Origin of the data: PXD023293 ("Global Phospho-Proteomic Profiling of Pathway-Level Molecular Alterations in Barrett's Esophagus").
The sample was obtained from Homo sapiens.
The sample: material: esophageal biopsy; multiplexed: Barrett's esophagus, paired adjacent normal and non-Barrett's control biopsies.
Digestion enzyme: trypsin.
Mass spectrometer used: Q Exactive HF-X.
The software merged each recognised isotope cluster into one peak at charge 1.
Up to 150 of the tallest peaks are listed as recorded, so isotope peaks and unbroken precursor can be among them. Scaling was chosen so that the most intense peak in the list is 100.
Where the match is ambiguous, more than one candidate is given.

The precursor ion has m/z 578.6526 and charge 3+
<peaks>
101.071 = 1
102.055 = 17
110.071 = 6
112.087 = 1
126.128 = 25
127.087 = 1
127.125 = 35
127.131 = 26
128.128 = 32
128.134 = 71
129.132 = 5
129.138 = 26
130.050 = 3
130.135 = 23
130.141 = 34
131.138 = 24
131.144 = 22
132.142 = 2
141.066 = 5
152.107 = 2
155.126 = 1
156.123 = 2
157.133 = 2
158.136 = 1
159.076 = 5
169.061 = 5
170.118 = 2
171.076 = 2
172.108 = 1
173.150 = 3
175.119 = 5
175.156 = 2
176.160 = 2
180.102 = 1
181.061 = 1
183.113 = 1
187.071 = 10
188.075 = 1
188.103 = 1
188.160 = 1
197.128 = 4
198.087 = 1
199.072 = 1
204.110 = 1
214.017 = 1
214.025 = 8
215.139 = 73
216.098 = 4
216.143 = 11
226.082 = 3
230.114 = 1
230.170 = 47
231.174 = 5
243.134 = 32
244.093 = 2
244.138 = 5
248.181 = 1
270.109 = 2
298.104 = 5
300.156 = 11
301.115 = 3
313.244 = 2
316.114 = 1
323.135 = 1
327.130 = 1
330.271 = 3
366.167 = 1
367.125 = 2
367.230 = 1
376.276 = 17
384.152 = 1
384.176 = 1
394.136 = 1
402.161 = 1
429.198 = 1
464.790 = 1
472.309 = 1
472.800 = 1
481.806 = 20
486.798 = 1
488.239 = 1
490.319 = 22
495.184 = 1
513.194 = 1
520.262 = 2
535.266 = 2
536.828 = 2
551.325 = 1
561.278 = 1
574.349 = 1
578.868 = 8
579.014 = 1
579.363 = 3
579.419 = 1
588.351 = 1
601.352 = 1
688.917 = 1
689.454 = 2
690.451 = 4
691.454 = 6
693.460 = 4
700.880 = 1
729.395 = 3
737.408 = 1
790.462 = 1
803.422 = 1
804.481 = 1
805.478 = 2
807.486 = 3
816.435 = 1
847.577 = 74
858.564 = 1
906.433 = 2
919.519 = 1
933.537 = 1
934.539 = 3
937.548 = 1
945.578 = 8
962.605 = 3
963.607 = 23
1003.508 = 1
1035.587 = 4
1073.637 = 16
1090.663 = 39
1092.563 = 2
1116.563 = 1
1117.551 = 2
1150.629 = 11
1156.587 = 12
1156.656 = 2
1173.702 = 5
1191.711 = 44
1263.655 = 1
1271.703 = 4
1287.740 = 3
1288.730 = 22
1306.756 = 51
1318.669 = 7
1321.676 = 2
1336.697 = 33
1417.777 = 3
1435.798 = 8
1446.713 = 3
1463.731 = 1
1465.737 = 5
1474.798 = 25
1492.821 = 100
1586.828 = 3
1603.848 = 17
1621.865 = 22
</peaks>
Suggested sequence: LEGENTQDK(+229.16)NK(+229.16), 0.99
Mods: a TMT 6/10/11-plex tag on K9 and a TMT 6/10/11-plex tag on K11
Theoretical neutral mass: 1732.9361 Da
Precursor error: -0.1 ppm
Explained intensity: 67%
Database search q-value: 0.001
Residues the ladder does not order: L1-E2
Ions assigned: 101.071 (immonium Q) | 102.055 (immonium E) | 126.128 (reporter) | 127.125 (reporter) | 127.131 (reporter) | 128.128 (reporter) | 128.134 (reporter) | 129.132 (reporter) | 129.138 (reporter) | 130.135 (reporter) | 130.141 (reporter) | 131.138 (reporter) | 131.144 (reporter) | 132.142 (reporter iso1) | 159.076 (internal EG-28) | 169.061 (internal EG-18) | 187.071 (internal EG) | 188.075 (internal EG iso1) | 188.103 (internal NT-28) | 198.087 (internal NT-18) | 215.139 (a2) | 216.098 (internal NT) | 216.143 (a2 iso1) | 226.082 (internal EN-18) | 230.114 (internal TQ) | 230.170 (whole tag) | 231.174 (whole tag iso1) | 243.134 (b2) | 244.093 (internal EN) | 244.138 (b2 iso1) | 298.104 (internal EGE-18) | 300.156 (b3) | 301.115 (internal GEN) | 316.114 (internal EGE) | 376.276 (y1) | 402.161 (internal GENT) | 429.198 (b4) | 472.309 (y2-18) | 472.800 (y4-18^2) | 481.806 (y4^2) | 490.319 (y2) | 536.828 (y5-18^2) | 601.352 (internal QDK(+229.16)) | 737.408 (y9-18^2) | 847.577 (y3) | 945.578 (y4-17) | 962.605 (y4) | 1073.637 (y5-17) | 1090.663 (y5) | 1173.702 (y6-18) | 1191.711 (y6) | 1287.740 (y7-18) | 1288.730 (y7-17) | 1417.777 (y8-17) | 1474.798 (y9-17) | 1603.848 (y10-17)